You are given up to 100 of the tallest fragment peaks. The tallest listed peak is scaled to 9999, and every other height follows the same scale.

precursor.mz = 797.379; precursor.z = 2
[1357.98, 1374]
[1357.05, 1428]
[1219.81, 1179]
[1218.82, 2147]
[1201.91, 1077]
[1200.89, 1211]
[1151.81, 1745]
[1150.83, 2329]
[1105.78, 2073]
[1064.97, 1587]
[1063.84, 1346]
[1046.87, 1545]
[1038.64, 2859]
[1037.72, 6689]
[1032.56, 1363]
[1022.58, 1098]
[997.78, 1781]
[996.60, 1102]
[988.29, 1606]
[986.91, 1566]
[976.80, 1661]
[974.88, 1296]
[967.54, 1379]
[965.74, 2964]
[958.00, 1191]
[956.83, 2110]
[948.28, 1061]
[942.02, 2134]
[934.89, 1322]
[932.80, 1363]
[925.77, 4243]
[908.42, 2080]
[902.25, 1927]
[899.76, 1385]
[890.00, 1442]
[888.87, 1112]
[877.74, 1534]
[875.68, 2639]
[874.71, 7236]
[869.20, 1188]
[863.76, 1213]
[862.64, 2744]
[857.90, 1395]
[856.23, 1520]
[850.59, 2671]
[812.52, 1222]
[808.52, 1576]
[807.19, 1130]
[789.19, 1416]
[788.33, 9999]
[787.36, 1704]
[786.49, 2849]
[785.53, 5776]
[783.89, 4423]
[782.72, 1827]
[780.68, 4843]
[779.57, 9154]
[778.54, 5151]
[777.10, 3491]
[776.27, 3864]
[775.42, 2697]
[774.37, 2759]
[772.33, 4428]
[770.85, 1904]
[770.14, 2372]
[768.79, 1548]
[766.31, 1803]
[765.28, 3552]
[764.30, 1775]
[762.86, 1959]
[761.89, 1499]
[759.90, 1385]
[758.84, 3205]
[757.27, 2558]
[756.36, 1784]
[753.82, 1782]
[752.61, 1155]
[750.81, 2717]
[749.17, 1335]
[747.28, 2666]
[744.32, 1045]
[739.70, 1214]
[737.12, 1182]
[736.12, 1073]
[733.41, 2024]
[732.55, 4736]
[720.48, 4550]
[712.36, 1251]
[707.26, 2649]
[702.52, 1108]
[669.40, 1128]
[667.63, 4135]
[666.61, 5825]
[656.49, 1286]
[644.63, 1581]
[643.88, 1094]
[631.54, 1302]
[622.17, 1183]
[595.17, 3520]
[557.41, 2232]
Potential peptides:
#1 DEAQLYAANELSNR: 99%
PTMs: none; Theoretical neutral mass: 1592.7431 Da; Matched intensity: 24%; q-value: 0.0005; Observed mass: 1592.743 Da; Order taken from the database: D1-Q4, N9-L11, S12-R14
Labelled peaks:
- parent-18^2, 788.33
- y8, 874.71
- y9, 1037.72
- y6, 732.55
- b6, 720.48
- y9 isotope, 1038.64
- b8, 862.64
- y8 isotope, 875.68
- y10, 1150.83
- b5, 557.41
- b11, 1218.82
- y6 isotope, 733.41
- y10 isotope, 1151.81
- b8 isotope, 863.76
- b11 isotope, 1219.81
- b6-18, 702.52

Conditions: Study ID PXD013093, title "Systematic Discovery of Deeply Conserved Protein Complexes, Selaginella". Biological source: Selaginella moellendorffii. Sample conditions: run type: fraction series; material: green tissue; extract: native protein extract, size exclusion chromatography; fraction: SEC fraction 06. Digestion of the proteins employed trypsin. Acquisition instrument: Orbitrap Fusion Lumos. MS2 resolution: low (0.5 m/z tolerance).